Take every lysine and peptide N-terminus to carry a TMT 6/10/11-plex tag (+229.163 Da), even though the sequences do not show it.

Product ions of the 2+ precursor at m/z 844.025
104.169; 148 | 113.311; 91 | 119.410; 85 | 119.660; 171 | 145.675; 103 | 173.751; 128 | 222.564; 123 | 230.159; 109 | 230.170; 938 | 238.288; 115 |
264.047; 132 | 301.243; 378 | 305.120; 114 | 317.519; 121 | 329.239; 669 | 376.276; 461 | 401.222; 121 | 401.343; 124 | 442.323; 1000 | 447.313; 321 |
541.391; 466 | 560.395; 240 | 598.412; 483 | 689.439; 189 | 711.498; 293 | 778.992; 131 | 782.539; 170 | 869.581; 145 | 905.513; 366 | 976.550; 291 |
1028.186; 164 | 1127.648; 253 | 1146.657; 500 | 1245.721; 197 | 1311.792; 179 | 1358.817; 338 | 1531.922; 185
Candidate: VLVGLASEELAK - 99%
Formula: C71[13C]8H137N15[15N]2O22; Theoretical neutral mass: 1686.0333 Da; Backbone bonds with an ion: 10 of 11
Peak annotations: 376.276 y1, 447.313 y2, 560.395 y3, 689.439 y4, 905.513 y6, 976.550 y7, 1146.657 y9, 1245.721 y10, 1358.817 y11, 329.239 b1, 442.323 b2, 541.391 b3, 598.412 b4, 711.498 b5, 782.539 b6, 1127.648 b9, 301.243 a1, 230.170 intact tag

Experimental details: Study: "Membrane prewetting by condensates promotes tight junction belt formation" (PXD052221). Biological source: Canis lupus familiaris. Proteolysis was carried out with trypsin. Acquisition instrument: Orbitrap Fusion Lumos.